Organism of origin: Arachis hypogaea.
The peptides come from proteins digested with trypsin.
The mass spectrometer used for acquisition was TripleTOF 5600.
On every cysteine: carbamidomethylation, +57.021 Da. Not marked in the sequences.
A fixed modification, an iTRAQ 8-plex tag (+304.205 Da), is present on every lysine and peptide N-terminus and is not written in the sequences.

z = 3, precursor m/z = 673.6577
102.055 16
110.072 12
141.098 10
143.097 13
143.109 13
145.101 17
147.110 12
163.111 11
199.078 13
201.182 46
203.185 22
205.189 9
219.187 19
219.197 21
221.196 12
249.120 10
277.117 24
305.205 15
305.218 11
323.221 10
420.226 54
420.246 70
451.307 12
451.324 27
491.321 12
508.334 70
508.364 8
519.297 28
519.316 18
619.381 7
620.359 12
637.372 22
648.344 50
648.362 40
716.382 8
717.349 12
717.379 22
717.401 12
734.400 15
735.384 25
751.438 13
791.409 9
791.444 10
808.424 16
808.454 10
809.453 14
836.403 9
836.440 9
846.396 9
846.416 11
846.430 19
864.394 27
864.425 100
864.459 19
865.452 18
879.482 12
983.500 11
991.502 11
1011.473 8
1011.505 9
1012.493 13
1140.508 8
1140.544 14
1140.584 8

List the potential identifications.
DVESEFEAGNEGK (very strong)

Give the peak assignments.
{"864.425": "b5", "420.246": "b1", "508.334": "y2", "648.344": "b3", "451.324": "y1", "735.384": "b4", "277.117": "EF internal", "717.379": "b4-H2O", "637.372": "y3", "519.316": "b2", "102.055": "immonium E", "734.400": "y4-NH3", "1140.544": "b7", "751.438": "y4", "879.482": "y6", "620.359": "a3", "491.321": "a2", "991.502": "y7-NH3", "305.218": "intact tag", "846.416": "b5-H2O", "983.500": "a6", "808.454": "y5", "249.120": "EF-CO internal", "791.409": "y5-NH3", "836.440": "a5", "1011.505": "b6", "619.381": "y3-H2O"}

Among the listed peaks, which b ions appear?
b1, b2, b3, b4, b5, b6 and b7.

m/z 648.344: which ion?
The peak at m/z 648.344 is the ion b3, which here means the first 3 residues (DVE), charge 1+.

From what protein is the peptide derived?
ACB domain-containing protein (Ahy_A09g044692, A0A445BKI9), residues 517 to 529.

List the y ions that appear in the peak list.
y1, y2, y3, y4, y5 and y6.